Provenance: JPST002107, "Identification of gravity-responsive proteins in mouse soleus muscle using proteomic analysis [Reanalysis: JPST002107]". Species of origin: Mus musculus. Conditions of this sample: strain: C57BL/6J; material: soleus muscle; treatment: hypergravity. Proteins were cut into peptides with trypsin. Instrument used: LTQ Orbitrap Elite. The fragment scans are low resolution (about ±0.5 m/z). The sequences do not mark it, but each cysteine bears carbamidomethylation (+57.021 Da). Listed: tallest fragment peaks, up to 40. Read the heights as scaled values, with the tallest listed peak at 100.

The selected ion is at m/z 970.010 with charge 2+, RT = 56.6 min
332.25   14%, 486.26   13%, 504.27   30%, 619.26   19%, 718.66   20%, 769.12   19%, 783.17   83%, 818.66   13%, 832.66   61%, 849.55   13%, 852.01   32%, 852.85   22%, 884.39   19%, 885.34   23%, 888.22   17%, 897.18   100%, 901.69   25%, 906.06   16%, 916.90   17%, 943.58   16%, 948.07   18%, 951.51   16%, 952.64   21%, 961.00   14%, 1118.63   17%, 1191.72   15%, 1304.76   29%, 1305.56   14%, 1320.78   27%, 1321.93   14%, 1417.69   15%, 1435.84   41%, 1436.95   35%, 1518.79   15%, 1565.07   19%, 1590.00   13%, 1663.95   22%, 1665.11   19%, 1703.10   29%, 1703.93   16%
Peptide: HVLATLGERLTEDEVEK
ID confidence: confident
Modified residues: none | Cleavages seen: 14 of 16 | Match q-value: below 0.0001 | Protein match: Myosin light chain 3 (Myl3, P09542) | Measured neutral mass: 1938.005 Da | Order not fixed by the main ion series: G7-E8, R9-L10
Annotated peaks: 619.26 = y5; 849.55 = y7; 1118.63 = y9; 1304.76 = y11; 1417.69 = y12; 1518.79 = y13; 1590.00 = y14; 1703.10 = y15; 852.01 = y15++; 901.69 = y16++; 1191.72 = b11; 1320.78 = b12; 1435.84 = b13; 718.66 = b13++; 1565.07 = b14; 783.17 = b14++; 1663.95 = b15; 832.66 = b15++; 897.18 = b16++; 486.26 = y4-H2O; 332.25 = b3-H2O; 504.27 = y4 or b5-H2O; 961.00 = parent-H2O++; 1321.93 = b12 isotope; 1436.95 = b13 isotope; 1665.11 = b15 isotope; 1703.93 = y15 isotope